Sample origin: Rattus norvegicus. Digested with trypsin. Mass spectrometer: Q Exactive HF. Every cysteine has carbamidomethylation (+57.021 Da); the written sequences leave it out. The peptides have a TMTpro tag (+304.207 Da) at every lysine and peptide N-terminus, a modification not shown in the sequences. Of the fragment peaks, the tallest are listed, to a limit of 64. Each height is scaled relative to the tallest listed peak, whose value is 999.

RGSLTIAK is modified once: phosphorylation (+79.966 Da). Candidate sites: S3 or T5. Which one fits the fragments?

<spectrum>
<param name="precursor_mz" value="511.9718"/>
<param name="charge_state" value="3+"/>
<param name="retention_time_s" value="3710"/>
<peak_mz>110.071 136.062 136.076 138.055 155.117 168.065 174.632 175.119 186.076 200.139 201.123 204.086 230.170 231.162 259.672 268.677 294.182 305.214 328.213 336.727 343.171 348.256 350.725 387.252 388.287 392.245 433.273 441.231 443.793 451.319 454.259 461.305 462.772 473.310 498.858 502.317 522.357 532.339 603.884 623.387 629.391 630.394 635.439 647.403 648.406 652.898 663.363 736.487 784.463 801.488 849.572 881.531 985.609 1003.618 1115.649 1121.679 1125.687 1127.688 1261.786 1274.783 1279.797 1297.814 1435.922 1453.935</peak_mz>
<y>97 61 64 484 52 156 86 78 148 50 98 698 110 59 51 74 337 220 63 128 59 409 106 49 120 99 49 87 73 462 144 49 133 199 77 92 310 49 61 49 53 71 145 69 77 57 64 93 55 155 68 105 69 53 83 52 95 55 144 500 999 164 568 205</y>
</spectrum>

Checked against b3 2+ at 343.171, y4 at 736.487 and y5 at 849.572: S3 fits, no fit for T5. The site is S3: RGS[+79.9663]LTIAK.

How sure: near certain, 99%
Matched peaks: 451.319 y1, 522.357 y2, 635.439 y3, 736.487 y4, 849.572 y5, 231.162 b1 2+, 259.672 b2 2+, 343.171 b3 2+, 294.182 b3-H3PO4 2+, 350.725 b4-H3PO4 2+, 801.488 b5-H3PO4, 441.231 b5-H2O 2+, 985.609 b7-H3PO4, 305.214 cleaved tag